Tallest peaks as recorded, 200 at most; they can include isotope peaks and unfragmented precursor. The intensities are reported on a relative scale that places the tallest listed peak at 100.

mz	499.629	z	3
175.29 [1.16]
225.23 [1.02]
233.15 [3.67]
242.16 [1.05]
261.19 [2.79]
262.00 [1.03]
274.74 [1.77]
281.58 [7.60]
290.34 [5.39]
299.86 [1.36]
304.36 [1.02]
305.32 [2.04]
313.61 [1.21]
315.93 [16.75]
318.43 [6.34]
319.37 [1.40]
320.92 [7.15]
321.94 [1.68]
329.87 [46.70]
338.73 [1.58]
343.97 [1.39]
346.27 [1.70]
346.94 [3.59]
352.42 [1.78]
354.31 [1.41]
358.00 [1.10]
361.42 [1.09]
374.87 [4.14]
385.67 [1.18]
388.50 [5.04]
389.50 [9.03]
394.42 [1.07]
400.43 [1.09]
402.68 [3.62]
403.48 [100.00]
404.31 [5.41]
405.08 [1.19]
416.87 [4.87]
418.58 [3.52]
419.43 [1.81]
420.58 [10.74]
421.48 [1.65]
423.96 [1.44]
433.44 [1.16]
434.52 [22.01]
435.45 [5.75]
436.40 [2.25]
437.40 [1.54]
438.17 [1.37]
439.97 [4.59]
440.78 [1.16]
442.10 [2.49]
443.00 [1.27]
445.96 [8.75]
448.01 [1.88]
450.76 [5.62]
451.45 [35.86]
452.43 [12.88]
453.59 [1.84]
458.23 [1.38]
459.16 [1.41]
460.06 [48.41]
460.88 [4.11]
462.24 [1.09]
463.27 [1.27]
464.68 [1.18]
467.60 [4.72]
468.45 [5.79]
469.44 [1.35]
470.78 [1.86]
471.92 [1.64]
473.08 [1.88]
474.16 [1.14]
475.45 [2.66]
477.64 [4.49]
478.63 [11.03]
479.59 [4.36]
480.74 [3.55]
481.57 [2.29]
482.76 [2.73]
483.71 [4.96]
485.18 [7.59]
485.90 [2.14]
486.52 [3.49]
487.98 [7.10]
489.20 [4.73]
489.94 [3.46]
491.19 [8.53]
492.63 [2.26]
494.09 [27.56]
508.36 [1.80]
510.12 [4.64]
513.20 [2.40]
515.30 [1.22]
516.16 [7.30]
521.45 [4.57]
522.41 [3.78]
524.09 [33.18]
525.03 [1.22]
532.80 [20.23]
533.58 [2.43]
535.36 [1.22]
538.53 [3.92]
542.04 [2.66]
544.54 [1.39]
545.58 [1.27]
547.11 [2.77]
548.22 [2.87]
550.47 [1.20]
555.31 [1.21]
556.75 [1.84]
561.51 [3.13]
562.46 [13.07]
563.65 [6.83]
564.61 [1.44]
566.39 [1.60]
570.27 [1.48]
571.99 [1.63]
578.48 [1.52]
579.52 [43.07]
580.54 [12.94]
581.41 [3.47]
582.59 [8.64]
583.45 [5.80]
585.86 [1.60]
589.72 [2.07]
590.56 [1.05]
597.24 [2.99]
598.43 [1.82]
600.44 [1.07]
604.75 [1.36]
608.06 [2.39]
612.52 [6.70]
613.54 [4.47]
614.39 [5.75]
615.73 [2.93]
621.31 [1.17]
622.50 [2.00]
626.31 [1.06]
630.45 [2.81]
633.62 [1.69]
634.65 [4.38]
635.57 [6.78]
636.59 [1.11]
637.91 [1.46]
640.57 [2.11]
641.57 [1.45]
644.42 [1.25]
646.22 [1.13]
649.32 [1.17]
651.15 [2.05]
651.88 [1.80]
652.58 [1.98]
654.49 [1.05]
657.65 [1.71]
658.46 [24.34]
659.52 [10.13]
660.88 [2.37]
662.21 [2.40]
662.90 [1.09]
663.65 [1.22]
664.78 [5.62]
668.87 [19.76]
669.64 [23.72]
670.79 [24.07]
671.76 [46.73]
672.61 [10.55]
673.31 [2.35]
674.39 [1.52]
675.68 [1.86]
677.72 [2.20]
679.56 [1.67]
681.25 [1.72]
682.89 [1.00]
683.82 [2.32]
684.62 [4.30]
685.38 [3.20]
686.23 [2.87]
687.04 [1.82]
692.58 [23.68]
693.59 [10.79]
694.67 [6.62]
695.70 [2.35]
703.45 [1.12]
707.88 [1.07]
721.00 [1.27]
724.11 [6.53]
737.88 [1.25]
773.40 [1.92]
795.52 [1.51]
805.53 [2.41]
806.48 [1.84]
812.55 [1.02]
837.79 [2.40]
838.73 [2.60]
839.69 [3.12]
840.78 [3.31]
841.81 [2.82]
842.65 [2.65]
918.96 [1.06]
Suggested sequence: [+304.2071]-ESHFLQK[+304.2071] (95%)
Modifications: a TMTpro tag on the N-terminus and a TMTpro tag on K7
Chemical formula: C56[13C]14H111N13[15N]4O18
Calculated monoisotopic mass: 1495.8644 Da
Matched intensity: 43%
Backbone bonds with an ion: 6 of 6
Precursor neutral mass: 1495.865 Da
Order not shown by the fragments: none
Marked peaks: 329.87 (b3^2+), 403.48 (b4^2+), 420.58 (y4^2+), 451.45 (y1), 452.43 (y1 M+1), 460.06 (b5^2+), 494.09 (p-H2O^3+), 521.45 (b2), 524.09 (b6^2+), 532.80 (y6^2+), 562.46 (y2-NH3), 579.52 (y2), 580.54 (y2 M+1), 630.45 (a3), 658.46 (b3), 659.52 (b3 M+1), 692.58 (y3), 693.59 (y3 M+1), 805.53 (b4), 839.69 (y4)

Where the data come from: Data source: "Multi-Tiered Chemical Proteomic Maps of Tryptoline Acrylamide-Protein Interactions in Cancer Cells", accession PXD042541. The sample was prepared from Homo sapiens. Sample details: strain: Ramos; material: cells. Proteins were cut into peptides with trypsin. Fragmentation mode: CID. Fragment tolerance: 0.5 m/z.